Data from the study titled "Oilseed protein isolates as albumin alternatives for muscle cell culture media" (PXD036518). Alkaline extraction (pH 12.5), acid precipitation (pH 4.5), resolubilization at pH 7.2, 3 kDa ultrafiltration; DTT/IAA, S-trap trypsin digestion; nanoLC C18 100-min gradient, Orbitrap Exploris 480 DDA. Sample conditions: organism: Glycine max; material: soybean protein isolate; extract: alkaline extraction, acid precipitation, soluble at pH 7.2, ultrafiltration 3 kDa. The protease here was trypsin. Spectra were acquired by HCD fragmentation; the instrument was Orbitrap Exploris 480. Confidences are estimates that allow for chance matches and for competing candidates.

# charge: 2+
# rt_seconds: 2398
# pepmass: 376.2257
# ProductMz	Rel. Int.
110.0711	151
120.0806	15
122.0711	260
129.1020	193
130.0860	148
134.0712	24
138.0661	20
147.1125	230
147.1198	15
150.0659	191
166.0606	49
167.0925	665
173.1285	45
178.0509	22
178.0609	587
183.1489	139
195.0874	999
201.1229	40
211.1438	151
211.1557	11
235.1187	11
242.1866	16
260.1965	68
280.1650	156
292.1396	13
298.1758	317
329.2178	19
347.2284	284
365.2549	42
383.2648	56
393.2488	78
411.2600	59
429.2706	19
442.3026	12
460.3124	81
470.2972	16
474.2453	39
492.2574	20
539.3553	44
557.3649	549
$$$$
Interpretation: GHPLSLK
Est. probability: 99%
PTMs: none | Monoisotopic mass: 750.4388 Da | Precursor error: -2.6 ppm | Explained intensity: 76% | Backbone bonds with an ion: 5 of 6 | Neutral mass: 750.437 Da | Cleavage: one end was not made by the enzyme | Stretches of unproven order: G1-H2
Fragment annotation:
110.0711,H immonium
129.1020,y1-18
130.0860,y1-17
147.1125,y1
167.0925,a2
173.1285,internal LS-28
183.1489,internal PL-28
195.0874,b2
201.1229,internal LS
211.1438,internal PL
235.1187,internal HP
242.1866,y2-18
260.1965,y2
280.1650,internal PLS-18
292.1396,b3
298.1758,internal PLS
329.2178,y3-18
347.2284,y3
411.2600,internal PLSL
442.3026,y4-18
460.3124,y4
474.2453,b5-18
492.2574,b5
539.3553,y5-18
557.3649,y5